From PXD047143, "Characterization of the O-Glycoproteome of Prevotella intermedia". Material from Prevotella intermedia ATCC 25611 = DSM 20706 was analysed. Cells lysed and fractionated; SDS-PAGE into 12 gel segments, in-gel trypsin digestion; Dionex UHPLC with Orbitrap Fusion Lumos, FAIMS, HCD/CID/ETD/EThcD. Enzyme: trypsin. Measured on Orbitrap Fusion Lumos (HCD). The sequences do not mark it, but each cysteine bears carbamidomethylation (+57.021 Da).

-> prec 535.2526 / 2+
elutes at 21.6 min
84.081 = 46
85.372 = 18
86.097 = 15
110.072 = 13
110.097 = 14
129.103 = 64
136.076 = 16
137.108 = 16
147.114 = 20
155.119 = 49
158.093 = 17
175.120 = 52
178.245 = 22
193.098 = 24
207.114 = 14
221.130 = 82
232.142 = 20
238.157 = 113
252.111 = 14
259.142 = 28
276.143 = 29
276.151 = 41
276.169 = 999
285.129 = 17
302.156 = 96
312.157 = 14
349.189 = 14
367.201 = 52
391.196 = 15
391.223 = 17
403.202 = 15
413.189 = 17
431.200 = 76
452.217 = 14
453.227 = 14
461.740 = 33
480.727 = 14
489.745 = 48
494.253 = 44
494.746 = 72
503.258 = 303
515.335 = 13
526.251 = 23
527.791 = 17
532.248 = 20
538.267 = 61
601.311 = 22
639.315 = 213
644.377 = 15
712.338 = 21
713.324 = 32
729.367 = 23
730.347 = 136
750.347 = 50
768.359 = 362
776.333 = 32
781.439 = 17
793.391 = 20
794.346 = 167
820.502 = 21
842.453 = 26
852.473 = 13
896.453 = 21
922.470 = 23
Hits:
  [Acetyl]-MKETFDTR 0.99
Modified residues: acetylation on the N-terminus; Elemental formula: C45H72N12O16S; Intensity explained: 59%; Backbone bonds with an ion: 7 of 7; Stretches of unproven order: none
Fragment matches:
84.081,K-NH3 immonium
158.093,y1-NH3
175.120,y1
259.142,y2-NH3
276.169,y2
285.129,b2-NH3
302.156,b2
391.196,y3
403.202,a3
413.189,b3-H2O
431.200,b3
526.251,prec-H2O 2+
532.248,b4
538.267,y4
639.315,y5
750.347,y6-H2O
768.359,y6
776.333,b6-H2O
794.346,b6
896.453,y7